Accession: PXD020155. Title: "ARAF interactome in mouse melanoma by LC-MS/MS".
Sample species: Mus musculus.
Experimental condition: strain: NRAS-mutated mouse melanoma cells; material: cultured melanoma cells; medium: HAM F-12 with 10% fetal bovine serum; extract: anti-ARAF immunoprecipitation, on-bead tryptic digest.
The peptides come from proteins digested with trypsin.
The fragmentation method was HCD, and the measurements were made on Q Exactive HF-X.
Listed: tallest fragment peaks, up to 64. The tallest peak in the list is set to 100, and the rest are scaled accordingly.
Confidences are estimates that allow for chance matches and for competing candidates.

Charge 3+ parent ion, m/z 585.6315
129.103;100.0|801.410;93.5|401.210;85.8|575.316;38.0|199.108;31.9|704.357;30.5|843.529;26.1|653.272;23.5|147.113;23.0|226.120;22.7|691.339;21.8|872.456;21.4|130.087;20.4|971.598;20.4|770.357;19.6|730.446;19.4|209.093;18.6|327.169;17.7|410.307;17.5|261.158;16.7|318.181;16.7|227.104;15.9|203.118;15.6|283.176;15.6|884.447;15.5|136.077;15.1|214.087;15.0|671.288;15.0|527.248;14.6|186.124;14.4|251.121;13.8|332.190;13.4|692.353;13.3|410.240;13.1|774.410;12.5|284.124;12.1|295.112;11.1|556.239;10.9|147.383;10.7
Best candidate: FM(ox)QTFVLAPEGSVANK
Certainty: secure, 99%
Modifications: oxidation on M2 | Chemical formula: C79H123N19O24S | Error: +1.0 ppm | Explained intensity: 63% | Bond coverage: 10 of 15 | Source protein: Ras GTPase-activating protein-binding protein 1 (G3bp1, P97855) | Location: 108-123 | Taxon: Mus musculus
Peak assignments:
147.113  y1
261.158  y2
332.190  y3
575.316  y6
704.357  y7
801.410  y8
401.210  y8++
872.456  y9
295.112  b2
671.288  b5
770.357  b6
129.103  y1-H2O
130.087  y1-NH3
653.272  b5-H2O
199.108  internal-PE-CO
209.093  internal-PE-H2O
227.104  internal-PE
284.124  internal-PEG